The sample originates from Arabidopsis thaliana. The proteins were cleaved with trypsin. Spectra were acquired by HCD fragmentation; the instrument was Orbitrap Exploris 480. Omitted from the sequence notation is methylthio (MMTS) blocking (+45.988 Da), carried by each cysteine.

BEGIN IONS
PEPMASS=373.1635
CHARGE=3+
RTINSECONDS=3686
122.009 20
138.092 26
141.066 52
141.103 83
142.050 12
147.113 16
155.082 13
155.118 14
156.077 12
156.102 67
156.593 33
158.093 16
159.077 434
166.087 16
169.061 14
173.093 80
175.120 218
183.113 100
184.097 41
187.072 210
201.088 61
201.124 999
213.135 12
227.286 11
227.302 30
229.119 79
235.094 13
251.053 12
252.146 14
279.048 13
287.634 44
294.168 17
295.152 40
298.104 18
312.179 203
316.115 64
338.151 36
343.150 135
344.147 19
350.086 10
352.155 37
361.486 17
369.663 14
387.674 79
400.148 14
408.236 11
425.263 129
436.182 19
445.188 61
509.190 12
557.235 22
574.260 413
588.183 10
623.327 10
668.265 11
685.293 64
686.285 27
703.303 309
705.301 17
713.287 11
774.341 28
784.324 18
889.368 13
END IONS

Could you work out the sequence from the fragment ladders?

The precursor at m/z 373.1635 with charge 3+ has a neutral mass of 1116.469 Da.

For the y series, read from the C-terminus and start from water plus a proton (19.018):
y1 175.120: +156.102 = R
y2 312.179: +137.059 = H
y3 425.263: +113.084 = L/I
y4 574.260: +148.997 = C(+45.99)
y5 703.303: +129.043 = E
y6 774.341: +71.038 = A
y7 889.368: +115.027 = D
How far from the last y ion to MH+? 228.11 = maybe D + L/I, or E + V, or M + P; order not shown

Beginning at a proton (1.007), read the b ions from the N-terminus:
b2 229.119: +228.112 = maybe D + L/I, or E + V, or M + P; order not shown
b3 344.147: +115.028 = D

Result: [228.112]DAECLHR, incomplete where a mass is shown. L is written for L/I.

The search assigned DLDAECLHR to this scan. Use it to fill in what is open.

228.112: DL, 228.111 by calculation
Whole peptide: calculated 1116.469 Da, measured 1116.469.

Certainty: 99%
Marked peaks: 156.593 is y(2)^2+, 158.093 is y(1)-NH3, 159.077 is DA-CO internal, 173.093 is AE-CO internal, 175.120 is y(1), 187.072 is DA internal, 201.088 is AE internal, 201.124 is a(2), 213.135 is y(3)^2+, 229.119 is b(2), 251.053 is EC-CO internal, 279.048 is EC internal, 287.634 is y(4)^2+, 294.168 is y(2)-H2O, 295.152 is y(2)-NH3, 298.104 is DAE-H2O internal, 312.179 is y(2), 316.115 is DAE internal, 343.150 is y(5)-H2O^2+, 344.147 is b(3), 350.086 is AEC internal, 352.155 is y(5)^2+, 387.674 is y(6)^2+, 400.148 is CLH internal, 408.236 is y(3)-NH3, 425.263 is y(3), 436.182 is y(7)-H2O^2+, 445.188 is y(7)^2+, 557.235 is y(4)-NH3, 574.260 is y(4), 685.293 is y(5)-H2O, 703.303 is y(5), 774.341 is y(6), 889.368 is y(7)